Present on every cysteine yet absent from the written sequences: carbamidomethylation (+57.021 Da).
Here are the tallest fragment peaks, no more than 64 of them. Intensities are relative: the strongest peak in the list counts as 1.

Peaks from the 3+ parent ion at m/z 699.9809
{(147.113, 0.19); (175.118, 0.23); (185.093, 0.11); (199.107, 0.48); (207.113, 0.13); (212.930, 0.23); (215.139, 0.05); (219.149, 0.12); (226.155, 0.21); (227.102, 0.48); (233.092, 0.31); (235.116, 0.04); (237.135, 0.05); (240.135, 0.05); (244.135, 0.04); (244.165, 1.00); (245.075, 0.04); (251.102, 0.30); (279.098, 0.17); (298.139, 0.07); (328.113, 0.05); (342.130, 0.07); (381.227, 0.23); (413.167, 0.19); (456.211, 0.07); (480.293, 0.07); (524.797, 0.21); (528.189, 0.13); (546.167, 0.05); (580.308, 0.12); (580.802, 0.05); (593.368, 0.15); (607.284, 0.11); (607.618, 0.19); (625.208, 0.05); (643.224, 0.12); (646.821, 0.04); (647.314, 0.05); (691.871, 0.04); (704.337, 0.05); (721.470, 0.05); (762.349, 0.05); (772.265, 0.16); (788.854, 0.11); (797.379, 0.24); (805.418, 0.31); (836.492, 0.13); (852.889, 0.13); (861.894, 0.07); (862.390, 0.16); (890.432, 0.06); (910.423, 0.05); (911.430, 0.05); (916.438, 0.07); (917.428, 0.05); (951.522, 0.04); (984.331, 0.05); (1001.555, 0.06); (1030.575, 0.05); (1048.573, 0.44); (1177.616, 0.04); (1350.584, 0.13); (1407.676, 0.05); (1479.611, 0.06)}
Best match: YDPEADDDEPDDKIVHPK [99%]
Modifications: none
Formula: C90H132N22O36
Monoisotopic mass: 2096.9175 Da
Matched intensity: 68%
Bond coverage: 15 of 17
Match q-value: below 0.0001
Protein: Cyclic nucleotide-binding domain-containing protein (DPMN_118652, A0A9D4GKH2)
Protein positions: 89-106
Organism: Dreissena polymorpha
Measured neutral mass: 2096.921 Da
Residues whose order the peaks leave open: Y1-D2, A5-D6
Labelled peaks: 147.113: y1 +K, 244.165: y2 +P, 381.227: y3 +H, 480.293: y4 +V, 593.368: y5 +I, 721.470: y6 +K, 836.492: y7 +D, 951.522: y8 +D, 1048.573: y9 +P, 524.797: y9 2+, 1177.616: y10 +E, 646.821: y11 2+ +D, 1407.676: y12 +D, 704.337: y12 2+, 797.379: y14 2+ +AD, 861.894: y15 2+ +E, 910.423: y16 2+ +P, 607.284: y16 3+, 279.098: b2 +YD, 226.155: y2-H2O, 1030.575: y9-H2O, 580.308: y10-H2O 2+, 580.802: y10-NH3 2+, 788.854: y14-NH3 2+, 852.889: y15-H2O 2+, 251.102: a2, 199.107: internal PE-CO, 227.102: internal PE, 237.135: internal VH, 245.075: internal DE, 298.139: internal PEA, 328.113: internal PDD, 342.130: internal DPE, 413.167: internal DPEA, 456.211: internal PDDK, 643.224: internal PEADDD, 607.618: y16 3+ 13C

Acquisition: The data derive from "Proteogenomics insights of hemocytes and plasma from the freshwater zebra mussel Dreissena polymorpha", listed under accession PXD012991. The origin of the sample is Dreissena polymorpha. For digestion, trypsin was used. Instrument = Q Exactive.